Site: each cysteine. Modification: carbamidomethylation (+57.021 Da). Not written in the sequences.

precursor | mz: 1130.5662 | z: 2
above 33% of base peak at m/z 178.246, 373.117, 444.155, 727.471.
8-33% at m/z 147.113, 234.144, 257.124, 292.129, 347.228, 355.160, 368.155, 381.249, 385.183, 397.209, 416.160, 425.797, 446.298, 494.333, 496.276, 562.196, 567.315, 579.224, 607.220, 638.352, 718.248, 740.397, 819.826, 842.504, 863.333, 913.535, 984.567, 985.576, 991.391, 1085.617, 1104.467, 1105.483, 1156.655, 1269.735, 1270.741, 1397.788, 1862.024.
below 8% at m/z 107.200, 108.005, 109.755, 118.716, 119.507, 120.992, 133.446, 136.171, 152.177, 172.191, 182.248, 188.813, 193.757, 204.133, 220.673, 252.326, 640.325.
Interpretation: [Glu->pyro-Glu]-EM[Oxidation]NAYQQQLATAADPALVISK
Match probability: 0.75
Other contenders: n/a
Observed mass: 2259.118 Da
Ions assigned:
147.113: y1
234.144: y2
257.124: int(QQ)
292.129: int(YQ)
347.228: y3
355.160: int(AADP)
373.117: b3
381.249: int(PALV)
385.183: int(QQQ)
397.209: int(DPAL)
416.160: a4
444.155: b4
446.298: y4
494.333: int(PALVI)
579.224: a5
607.220: b5
718.248: b6-NH3
727.471: y7
842.504: y8
863.333: b7
913.535: y9
984.567: y10
985.576: y10 M+1
991.391: b8
1085.617: y11
1104.467: b9
1156.655: y12
1269.735: y13
1270.741: y13 M+1
1397.788: y14

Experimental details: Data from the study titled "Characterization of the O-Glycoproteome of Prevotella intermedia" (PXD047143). The origin of the sample is Prevotella intermedia ATCC 25611 = DSM 20706. Cleavage enzyme: trypsin. Which instrument? Orbitrap Fusion Lumos.